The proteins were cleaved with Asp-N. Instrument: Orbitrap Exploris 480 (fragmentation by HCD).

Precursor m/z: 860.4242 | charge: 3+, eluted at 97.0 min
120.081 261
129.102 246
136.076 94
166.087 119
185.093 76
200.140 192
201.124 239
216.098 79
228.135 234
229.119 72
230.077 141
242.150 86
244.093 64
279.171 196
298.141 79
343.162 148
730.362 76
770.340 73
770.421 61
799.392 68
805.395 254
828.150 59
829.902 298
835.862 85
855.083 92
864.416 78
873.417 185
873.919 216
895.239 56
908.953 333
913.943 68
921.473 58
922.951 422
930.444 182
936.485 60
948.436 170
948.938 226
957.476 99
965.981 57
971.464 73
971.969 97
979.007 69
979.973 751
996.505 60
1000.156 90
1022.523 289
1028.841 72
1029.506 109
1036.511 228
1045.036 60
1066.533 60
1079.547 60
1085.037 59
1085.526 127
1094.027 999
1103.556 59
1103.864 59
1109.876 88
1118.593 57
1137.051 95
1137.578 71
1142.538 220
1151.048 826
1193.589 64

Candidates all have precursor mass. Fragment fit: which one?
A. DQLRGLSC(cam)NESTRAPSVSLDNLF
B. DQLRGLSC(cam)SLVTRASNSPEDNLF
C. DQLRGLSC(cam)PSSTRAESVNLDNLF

Best fit: C
Count of matched b and y ions: 10 for A, 9 for B and 14 for C.

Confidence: confident, 99%
Annotation: immonium F 120.08; y1 166.09; PS internal 185.09; NL-CO internal 200.14; LS internal 201.12; a2 216.10; NL internal 228.14; LD internal 229.12; DN internal 230.08; QL internal 242.15; b2 244.09; y2 279.17; NLD internal 343.16; b7 770.42; b15(2+) 829.90; b16-H2O(2+) 864.42; b16(2+) 873.42; b16(2+) 13C 873.92; b17-H2O(2+) 913.94; y8 921.47; b17(2+) 922.95; b8 930.44; y17(2+) 948.94; b18-NH3(2+) 971.46; b18-NH3(2+) 13C 971.97; b18(2+) 979.97; b19(2+) 1036.51; b20(2+) 1094.03; b21-NH3(2+) 1142.54; b21(2+) 1151.05